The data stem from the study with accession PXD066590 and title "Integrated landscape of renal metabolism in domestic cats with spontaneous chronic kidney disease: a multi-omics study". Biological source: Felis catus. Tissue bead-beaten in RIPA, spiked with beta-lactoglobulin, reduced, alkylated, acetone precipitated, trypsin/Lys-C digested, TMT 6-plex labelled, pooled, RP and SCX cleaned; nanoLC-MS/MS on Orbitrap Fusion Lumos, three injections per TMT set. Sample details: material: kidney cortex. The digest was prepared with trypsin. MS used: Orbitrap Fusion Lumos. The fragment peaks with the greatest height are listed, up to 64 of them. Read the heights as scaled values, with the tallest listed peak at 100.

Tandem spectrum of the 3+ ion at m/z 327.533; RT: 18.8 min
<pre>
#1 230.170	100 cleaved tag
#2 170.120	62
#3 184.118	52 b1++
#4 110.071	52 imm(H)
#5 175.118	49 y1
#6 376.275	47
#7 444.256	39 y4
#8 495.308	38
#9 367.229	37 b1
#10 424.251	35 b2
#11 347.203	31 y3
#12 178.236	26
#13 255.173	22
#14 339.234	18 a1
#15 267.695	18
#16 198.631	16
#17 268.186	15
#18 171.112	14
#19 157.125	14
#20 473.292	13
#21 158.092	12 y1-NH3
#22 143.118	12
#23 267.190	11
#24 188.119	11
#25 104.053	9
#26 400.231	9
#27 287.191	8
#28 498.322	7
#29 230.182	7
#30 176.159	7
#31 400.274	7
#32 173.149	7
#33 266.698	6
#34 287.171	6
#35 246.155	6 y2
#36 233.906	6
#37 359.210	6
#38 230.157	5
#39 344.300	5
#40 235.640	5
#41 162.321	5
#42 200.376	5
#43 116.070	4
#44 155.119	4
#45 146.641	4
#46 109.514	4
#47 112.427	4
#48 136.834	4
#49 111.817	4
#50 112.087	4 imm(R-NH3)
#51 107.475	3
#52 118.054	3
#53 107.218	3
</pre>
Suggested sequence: [TMT6plex]-HGIPTAR
Certainty: 0.95
Mods: a TMT 6/10/11-plex tag on the N-terminus
Calculated mass: 979.5766 Da
Intensity explained: 48%
From protein: Trifunctional purine biosynthetic protein adenosine-3 (GART, A0ABI7YY15)
Residues: 117-123
Taxon: Felis catus
Order not fixed by the main ion series: none